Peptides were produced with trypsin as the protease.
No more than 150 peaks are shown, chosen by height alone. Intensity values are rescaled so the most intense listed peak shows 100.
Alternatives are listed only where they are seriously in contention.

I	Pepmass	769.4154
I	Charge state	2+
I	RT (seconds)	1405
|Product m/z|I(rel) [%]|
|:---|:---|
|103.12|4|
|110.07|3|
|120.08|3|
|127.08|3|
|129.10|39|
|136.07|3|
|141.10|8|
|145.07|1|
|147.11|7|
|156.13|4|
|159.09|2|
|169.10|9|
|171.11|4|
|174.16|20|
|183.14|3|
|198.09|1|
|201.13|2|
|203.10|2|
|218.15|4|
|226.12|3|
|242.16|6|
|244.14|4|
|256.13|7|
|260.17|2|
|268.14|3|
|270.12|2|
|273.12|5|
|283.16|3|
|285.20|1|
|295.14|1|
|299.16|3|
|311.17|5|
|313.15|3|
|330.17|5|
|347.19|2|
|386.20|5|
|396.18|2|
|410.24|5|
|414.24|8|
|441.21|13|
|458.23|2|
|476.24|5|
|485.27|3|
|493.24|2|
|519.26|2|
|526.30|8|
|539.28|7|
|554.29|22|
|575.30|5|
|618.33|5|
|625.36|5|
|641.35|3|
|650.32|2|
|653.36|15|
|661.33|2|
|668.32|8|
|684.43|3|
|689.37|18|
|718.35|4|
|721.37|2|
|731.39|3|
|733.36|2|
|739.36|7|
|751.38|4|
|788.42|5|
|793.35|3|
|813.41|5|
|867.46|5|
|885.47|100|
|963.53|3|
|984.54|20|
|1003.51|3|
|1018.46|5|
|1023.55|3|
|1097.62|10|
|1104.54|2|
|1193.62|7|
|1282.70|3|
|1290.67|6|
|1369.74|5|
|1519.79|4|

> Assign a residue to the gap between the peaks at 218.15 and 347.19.
Observed difference: 129.04. Matching residue: glutamate (E). Residue mass: 129.04.

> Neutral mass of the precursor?
In daltons, 1536.816, from (m/z − 1.00728) × 2.

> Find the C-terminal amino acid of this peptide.
K, lysine.

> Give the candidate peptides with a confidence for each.
PASGQLVPGGVVEEAK (prob. 99%)

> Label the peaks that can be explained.
ion	m/z
y1-H2O	129.10
a2	141.10
b2	169.10
y2	218.15
internal SGQ	273.12
b4-H2O	295.14
internal VPGG	311.17
b4	313.15
y3	347.19
internal SGQL	386.20
b5	441.21
y4-H2O	458.23
y4	476.24
a6	526.30
internal PGGVVE	539.28
b6	554.29
y5	575.30
a7	625.36
b7	653.36
y7	731.39
y8	788.42
y9-H2O	867.46
y9	885.47
b11	963.53
y10	984.54
y11	1097.62
y13	1282.70
y14	1369.74

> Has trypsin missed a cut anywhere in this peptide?
No site was missed.